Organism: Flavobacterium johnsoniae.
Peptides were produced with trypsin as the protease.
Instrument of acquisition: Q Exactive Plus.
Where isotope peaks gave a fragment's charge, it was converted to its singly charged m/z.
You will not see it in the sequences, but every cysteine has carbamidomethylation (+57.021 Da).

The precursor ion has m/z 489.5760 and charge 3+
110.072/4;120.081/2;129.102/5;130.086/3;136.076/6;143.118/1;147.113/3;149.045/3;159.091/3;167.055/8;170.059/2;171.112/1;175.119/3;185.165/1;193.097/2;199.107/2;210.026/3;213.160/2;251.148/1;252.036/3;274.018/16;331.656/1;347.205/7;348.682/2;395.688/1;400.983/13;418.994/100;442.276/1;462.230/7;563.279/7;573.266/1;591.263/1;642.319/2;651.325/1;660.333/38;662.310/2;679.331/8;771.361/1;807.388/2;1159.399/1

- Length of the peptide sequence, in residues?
  Length: 13 residues.

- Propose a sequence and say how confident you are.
  WLHNGAQPTDTAR, 99%

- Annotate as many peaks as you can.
  Imm-H at 110.07; Imm-W at 159.09; y1 at 175.12; b6-NH3^2+ at 331.66; y3 at 347.21; b7-NH3^2+ at 395.69; y4 at 462.23; y5 at 563.28; b5-NH3 at 591.26; y6-H2O at 642.32; y6 at 660.33; b6-NH3 at 662.31; b6 at 679.33; y7-NH3 at 771.36; b7 at 807.39